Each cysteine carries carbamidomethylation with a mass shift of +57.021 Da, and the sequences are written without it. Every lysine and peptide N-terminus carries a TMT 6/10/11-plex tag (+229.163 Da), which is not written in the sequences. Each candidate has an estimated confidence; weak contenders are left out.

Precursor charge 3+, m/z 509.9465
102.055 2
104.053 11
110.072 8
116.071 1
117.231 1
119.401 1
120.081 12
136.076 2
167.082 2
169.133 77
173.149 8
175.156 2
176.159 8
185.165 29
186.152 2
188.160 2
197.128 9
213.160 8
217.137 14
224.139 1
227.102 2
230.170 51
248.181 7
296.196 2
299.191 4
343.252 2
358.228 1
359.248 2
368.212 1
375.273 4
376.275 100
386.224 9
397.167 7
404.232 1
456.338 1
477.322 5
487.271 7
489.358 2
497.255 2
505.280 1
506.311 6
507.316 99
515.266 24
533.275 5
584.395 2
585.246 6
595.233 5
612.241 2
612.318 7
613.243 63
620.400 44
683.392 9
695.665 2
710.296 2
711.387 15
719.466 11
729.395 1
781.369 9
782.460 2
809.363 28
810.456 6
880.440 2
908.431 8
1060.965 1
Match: S(+79.97)SEPVVIMK [high, 95%]
PTMs: phosphorylation on S1 | Theoretical neutral mass: 1526.8185 Da | Share of listed intensity explained: 83% | Bonds covered: 7 of 8 | Source protein: Proliferation marker protein Ki-67 (MKI67, P46013) | Location: 3041-3049
Peak annotations: 102.055 -> imm E, 104.053 -> imm M, 169.133 -> PV-CO internal, 185.165 -> VI-CO internal, 197.128 -> PV internal, 213.160 -> VI internal, 227.102 -> EP internal, 230.170 -> intact tag, 296.196 -> PVV internal, 359.248 -> y1-NH3, 376.275 -> y1, 386.224 -> b2-H3PO4, 397.167 -> b1, 507.316 -> y2, 515.266 -> b3-H3PO4, 585.246 -> a3, 595.233 -> b3-H2O, 612.318 -> b4-H3PO4, 613.243 -> b3, 620.400 -> y3, 710.296 -> b4, 711.387 -> b5-H3PO4, 719.466 -> y4, 781.369 -> a5, 809.363 -> b5, 810.456 -> b6-H3PO4, 880.440 -> a6, 908.431 -> b6

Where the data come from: The sample material stems from Homo sapiens. Sample details: strain: MCF-7; material: cells; mixed conditions: estrogen; estrogen plus rapamycin. Measurements were performed with Q Exactive as the instrument.